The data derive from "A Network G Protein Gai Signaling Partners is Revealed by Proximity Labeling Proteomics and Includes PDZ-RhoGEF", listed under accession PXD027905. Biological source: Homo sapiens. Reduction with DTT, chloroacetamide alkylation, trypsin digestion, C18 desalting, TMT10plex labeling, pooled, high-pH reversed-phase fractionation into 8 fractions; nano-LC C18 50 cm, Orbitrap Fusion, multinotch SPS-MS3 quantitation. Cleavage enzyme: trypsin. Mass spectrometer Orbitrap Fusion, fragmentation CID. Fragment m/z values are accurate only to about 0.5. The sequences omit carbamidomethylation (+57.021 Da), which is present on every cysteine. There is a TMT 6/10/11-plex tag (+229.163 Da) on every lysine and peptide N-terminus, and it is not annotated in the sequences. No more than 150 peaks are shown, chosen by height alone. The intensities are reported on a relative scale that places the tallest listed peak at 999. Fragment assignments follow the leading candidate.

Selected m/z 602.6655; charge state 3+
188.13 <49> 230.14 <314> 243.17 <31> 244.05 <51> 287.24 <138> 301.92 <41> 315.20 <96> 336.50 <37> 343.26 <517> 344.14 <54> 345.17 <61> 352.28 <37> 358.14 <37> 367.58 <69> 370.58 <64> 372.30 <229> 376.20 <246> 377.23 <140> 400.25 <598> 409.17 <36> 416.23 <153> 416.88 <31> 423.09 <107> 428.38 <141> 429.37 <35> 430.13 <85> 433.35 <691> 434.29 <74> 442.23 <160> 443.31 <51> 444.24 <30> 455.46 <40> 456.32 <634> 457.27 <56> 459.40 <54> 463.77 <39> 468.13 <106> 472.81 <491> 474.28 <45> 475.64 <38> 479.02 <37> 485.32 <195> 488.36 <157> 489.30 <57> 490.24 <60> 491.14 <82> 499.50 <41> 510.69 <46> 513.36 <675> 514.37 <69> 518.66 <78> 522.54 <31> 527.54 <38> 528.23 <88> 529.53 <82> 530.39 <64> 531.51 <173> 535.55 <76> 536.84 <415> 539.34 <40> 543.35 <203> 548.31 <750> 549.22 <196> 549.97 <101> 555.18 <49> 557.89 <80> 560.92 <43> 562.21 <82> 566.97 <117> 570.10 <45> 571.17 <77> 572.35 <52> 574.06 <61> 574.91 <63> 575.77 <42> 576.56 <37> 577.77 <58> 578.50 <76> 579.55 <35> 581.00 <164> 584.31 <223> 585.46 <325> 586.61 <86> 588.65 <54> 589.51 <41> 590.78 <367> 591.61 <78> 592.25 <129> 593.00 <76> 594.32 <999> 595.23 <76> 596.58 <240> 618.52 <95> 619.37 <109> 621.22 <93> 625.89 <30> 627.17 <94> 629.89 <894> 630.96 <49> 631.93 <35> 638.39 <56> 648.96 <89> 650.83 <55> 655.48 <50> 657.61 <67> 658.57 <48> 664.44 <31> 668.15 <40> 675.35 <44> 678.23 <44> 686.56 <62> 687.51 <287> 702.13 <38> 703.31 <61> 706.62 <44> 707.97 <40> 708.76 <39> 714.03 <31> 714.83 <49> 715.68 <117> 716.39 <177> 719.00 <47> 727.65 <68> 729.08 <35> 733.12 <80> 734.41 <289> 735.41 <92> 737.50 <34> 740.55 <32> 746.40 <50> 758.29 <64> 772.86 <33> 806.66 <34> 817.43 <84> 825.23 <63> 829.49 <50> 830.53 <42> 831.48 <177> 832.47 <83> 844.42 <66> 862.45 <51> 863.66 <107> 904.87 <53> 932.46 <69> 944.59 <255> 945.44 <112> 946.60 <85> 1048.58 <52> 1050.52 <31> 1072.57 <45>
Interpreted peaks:
y1 376.20
y2 433.35
y3 548.31
y4 619.37
y5 734.41
y6 862.45
y7(2+) 488.36
b1 343.26
b2 442.23
b3 543.35
b4 703.31
b5 831.48
b6 944.59
b6(2+) 472.81
b7 1072.57
b7(2+) 536.84
b8(2+) 594.32
b9(2+) 629.89
b10(2+) 687.51
b8-H2O(2+) 585.46
a1 315.20
y2-NH3 or b5(2+) 416.23
y2 M+1 434.29
b2 M+1 443.31
y3 M+1 549.22
y5 M+1 735.41
b5 M+1 832.47
b6 M+1 945.44
Putative IDs:
1) IVTCQLQDADGK [high, 99%]
Molecular formula: C71[13C]8H134N18[15N]2O25S
Calculated mass: 1804.9759 Da
Precursor error: -0.7 ppm
Cleavages seen: 11 of 11
From protein: B-cell receptor CD22 (CD22, P20273)
Residues: 216-227
Measured neutral mass: 1804.975 Da